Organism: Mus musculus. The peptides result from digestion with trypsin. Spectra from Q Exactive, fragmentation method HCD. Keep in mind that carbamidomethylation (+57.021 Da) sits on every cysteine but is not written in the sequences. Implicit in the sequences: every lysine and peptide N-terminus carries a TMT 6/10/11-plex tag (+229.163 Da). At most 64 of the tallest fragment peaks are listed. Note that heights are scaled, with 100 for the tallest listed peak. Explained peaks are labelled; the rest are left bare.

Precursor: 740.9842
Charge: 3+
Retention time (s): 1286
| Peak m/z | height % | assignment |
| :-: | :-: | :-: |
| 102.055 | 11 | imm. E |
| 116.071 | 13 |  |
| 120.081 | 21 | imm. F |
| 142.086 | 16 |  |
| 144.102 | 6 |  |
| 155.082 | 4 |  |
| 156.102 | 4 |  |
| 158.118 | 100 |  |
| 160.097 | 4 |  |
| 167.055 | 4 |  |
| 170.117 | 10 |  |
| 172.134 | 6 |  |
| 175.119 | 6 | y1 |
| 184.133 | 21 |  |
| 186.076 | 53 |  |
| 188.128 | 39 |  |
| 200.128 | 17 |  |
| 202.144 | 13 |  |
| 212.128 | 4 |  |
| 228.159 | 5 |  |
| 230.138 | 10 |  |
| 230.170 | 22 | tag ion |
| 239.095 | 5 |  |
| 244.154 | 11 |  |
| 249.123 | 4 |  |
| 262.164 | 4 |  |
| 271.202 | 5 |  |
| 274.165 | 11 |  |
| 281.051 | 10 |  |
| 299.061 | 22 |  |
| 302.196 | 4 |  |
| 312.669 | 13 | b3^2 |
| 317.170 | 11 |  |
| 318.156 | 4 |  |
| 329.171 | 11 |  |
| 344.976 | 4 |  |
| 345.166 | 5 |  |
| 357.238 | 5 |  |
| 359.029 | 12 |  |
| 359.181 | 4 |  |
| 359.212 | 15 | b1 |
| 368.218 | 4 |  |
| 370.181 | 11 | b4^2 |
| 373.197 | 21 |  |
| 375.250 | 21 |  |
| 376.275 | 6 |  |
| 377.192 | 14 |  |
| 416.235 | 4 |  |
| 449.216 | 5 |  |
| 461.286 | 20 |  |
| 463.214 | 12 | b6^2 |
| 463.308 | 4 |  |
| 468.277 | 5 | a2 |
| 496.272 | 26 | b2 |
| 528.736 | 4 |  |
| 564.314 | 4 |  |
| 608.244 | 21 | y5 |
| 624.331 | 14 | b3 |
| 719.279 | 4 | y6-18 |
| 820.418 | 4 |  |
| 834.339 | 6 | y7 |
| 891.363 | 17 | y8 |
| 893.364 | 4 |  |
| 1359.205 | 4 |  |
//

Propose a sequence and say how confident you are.
EHQDGEEFEGPEGSCER, very high

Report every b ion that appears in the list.
b1, b2, b3, b4 and b6.

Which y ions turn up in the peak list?
y1, y5, y7 and y8.

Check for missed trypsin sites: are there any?
No.